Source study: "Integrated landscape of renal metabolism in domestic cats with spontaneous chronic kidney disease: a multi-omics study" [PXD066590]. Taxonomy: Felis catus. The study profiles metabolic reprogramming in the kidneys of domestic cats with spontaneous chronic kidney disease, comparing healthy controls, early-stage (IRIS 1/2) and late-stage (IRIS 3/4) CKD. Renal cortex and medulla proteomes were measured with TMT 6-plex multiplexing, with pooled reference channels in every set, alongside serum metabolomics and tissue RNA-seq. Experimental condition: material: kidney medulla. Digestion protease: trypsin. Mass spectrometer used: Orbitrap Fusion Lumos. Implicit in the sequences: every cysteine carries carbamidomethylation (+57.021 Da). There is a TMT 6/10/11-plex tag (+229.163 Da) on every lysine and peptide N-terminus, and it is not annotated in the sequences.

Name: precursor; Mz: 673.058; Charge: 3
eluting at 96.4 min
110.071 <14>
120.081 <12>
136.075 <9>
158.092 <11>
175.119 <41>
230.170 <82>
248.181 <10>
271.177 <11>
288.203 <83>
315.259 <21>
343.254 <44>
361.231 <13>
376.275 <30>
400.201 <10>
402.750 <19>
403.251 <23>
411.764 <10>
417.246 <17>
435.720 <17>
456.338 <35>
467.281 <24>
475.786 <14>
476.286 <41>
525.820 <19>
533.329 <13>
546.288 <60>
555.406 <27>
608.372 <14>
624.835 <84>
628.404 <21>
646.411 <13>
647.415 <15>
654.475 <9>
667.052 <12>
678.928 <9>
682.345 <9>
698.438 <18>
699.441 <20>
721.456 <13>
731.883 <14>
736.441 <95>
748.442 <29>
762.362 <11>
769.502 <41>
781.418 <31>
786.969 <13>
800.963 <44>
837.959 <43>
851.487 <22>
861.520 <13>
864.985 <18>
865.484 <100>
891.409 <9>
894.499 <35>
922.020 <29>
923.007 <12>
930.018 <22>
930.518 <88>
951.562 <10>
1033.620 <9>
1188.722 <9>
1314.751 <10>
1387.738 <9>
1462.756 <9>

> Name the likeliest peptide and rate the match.
LLVVDKETDEELR (99%)

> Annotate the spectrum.
158.092 y1-NH3
175.119 y1
230.170 cleaved tag
271.177 y2-NH3
288.203 y2
315.259 a1
343.254 b1
417.246 y3
456.338 b2
546.288 y4
555.406 b3
624.835 y8 2+
628.404 b7 2+
654.475 b4
667.052 precursor-H2O 3+
678.928 b8 2+
682.345 y9 2+
731.883 y10 2+
736.441 b9 2+
762.362 y6
769.502 b5
781.418 y11 2+
800.963 b10 2+
837.959 y12 2+
865.484 b11 2+
891.409 y7
922.020 b12 2+
1462.756 y10

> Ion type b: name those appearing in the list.
b1, b2, b3, b4, b5, b7, b8, b9, b10, b11 and b12.

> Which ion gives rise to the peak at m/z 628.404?
The peak at m/z 628.404 belongs to b7 2+, i.e. the first 7 residues (LLVVDKE), charge 2+.

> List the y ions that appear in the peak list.
y1, y2, y3, y4, y6, y7, y8, y9, y10, y11 and y12.